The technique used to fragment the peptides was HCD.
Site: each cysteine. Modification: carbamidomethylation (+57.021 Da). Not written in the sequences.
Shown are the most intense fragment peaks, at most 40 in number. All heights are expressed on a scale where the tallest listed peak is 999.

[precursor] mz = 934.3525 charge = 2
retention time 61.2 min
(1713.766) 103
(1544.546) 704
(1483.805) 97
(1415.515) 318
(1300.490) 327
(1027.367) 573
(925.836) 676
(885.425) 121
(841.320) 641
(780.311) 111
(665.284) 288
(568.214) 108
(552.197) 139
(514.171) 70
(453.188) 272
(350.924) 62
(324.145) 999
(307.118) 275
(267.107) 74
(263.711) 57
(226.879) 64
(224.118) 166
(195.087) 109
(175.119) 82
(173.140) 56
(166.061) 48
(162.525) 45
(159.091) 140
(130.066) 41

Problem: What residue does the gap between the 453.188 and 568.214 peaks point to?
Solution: The two peaks differ by 115.026; this matches aspartate (D), residue mass 115.027.

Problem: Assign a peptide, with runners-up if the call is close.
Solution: WHEDCLSCDLCGCR - confident, 99%

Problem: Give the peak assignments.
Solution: 175.12 (y1), 552.20 (y4), 665.28 (y5), 780.31 (y6), 1027.37 (y8), 1300.49 (y10), 1415.52 (y11), 1544.55 (y12), 324.15 (b2), 453.19 (b3), 568.21 (b4), 841.32 (b6), 925.84 (precursor-NH3 2+), 267.11 (internal HE), 159.09 (immonium W)